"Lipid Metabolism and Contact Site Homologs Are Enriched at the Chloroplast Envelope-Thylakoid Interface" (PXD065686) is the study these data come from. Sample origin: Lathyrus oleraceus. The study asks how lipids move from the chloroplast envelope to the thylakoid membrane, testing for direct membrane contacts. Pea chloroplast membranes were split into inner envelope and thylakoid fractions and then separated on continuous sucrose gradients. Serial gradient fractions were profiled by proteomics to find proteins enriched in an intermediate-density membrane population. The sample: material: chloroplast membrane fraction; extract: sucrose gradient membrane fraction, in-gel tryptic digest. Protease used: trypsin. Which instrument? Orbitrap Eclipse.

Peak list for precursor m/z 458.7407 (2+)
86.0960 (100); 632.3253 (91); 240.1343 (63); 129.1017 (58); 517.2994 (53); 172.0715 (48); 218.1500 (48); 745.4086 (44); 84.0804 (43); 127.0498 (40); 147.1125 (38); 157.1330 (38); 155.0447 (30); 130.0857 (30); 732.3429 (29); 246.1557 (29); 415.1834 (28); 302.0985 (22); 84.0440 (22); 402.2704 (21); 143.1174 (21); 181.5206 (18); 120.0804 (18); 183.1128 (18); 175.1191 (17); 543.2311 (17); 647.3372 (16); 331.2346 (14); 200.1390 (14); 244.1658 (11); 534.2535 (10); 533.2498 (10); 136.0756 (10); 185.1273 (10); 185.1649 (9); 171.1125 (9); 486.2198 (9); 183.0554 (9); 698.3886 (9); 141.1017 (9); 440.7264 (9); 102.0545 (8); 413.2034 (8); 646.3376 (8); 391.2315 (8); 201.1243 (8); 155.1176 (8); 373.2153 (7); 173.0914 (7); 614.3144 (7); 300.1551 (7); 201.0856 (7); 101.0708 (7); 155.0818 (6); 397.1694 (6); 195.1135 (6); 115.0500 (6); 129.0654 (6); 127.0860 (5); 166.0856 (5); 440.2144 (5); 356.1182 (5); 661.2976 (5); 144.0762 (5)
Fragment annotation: 147.1125 = y1 +K, 218.1500 = y2 +A, 331.2346 = y3 +L, 402.2704 = y4 +A, 517.2994 = y5 +D, 632.3253 = y6 +D, 745.4086 = y7 +I, 172.0715 = b2 +GN, 129.1017 = y1-H2O, 130.0857 = y1-NH3, 200.1390 = y2-H2O, 201.1243 = y2-NH3, 614.3144 = y6-H2O, 155.0447 = b2-NH3, 144.0762 = a2, 157.1330 = internal-AL-CO, 185.1273 = internal-AL, 300.1551 = internal-DAL, 302.0985 = internal-DDA, 415.1834 = internal-IDDA, 84.0804 = imm(K-NH3), 86.0960 = imm(L/I)
Candidates, best first:
#1 GNIDDALAK (prob. 99%)
Modifications: none
Formula: C38H65N11O15
Mass error: +0.7 ppm
Explained intensity: 59%
Backbone bonds with an ion: 7 of 8
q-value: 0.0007
Taxon: Pisum sativum
Measured neutral mass: 915.467 Da